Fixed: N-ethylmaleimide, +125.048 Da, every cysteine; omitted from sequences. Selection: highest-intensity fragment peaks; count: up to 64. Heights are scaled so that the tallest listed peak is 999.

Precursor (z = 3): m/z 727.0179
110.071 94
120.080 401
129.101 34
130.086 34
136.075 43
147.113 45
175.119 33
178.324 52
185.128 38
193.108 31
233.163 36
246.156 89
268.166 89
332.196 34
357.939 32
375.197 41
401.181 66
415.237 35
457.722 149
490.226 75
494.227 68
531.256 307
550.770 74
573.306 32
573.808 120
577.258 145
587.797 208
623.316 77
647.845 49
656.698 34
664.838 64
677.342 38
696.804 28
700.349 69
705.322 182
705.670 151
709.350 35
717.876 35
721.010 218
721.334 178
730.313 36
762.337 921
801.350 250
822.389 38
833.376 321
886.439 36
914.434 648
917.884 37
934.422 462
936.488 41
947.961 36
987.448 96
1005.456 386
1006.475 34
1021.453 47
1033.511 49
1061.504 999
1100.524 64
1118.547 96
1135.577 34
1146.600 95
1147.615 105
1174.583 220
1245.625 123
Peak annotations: y1 at 175.119 | y2 at 246.156 | y3 at 375.197 | y4 at 490.226 | y5 at 577.258 | y6 at 705.322 | y7 at 762.337 | y8 at 833.376 | y9 at 934.422 | y10 at 1005.456 | y11 at 1118.547 | b5 at 730.313 | b6 at 801.350 | b6++ at 401.181 | b7 at 914.434 | b7++ at 457.722 | b8 at 1061.504 | b8++ at 531.256 | b9 at 1174.583 | b9++ at 587.797 | b10 at 1245.625 | b10++ at 623.316 | y10-H2O at 987.448 | y10-H2O++ at 494.227 | y11-H2O at 1100.524 | y11-H2O++ at 550.770 | b11-H2O++ at 664.838 | b12-H2O++ at 700.349 | a7 at 886.439 | a8 at 1033.511 | a9 at 1146.600 | parent-H2O+++ at 721.010 | internal AL at 185.128 | internal ALF at 332.196 | immonium F at 120.080
Suggested sequence: REWEEALFIATAGQSDEAR - very strong
PTMs: none
Chemical formula: C94H143N27O33
Calculated monoisotopic mass: 2178.0342 Da
Error: -1.0 ppm
Share of listed intensity explained: 82%
Bonds covered: 14 of 18
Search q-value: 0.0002

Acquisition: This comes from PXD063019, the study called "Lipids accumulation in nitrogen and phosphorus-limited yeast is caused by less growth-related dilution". Species in the dataset: Yarrowia lipolytica and Rhodotorula toruloides. Conditions of this sample: strain: IFO0880; material: cells; method: label-free data-dependent acquisition, Orbitrap Fusion Lumos. Proteolytic enzyme: trypsin. Peptide fragmentation: HCD.